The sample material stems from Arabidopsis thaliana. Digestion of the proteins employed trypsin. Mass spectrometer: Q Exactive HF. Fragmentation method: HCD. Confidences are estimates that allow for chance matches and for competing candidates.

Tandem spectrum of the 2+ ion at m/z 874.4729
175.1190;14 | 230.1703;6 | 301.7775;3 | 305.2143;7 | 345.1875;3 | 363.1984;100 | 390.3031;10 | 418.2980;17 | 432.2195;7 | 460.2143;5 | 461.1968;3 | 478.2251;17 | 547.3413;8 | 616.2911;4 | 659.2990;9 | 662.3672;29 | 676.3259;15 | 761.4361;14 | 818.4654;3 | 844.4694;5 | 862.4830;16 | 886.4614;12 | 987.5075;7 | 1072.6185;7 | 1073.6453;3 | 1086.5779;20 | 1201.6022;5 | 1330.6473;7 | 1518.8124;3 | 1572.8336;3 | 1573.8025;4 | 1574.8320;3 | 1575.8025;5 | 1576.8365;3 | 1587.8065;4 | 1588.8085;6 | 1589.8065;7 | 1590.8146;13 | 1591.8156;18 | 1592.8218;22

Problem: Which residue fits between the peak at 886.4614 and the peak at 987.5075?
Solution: The interval measures 101.0461 and matches threonine (T), residue mass 101.0477.

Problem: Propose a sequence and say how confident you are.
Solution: [+304.2071]-IEDVTPIPTDSTR
P(correct): 99%

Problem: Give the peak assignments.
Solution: 175.1190: y1+; 305.2143: cleaved tag; 345.1875: y3-H2O+; 363.1984: y3+; 390.3031: a1+; 418.2980: b1+; 460.2143: y4-H2O+; 461.1968: y4-NH3+; 478.2251: y4+; 547.3413: b2+; 659.2990: y6-NH3+; 662.3672: b3+; 676.3259: y6+; 761.4361: b4+; 844.4694: b5-H2O+; 862.4830: b5+; 886.4614: y8+; 987.5075: y9+; 1072.6185: b7+; 1086.5779: y10+; 1201.6022: y11+; 1330.6473: y12+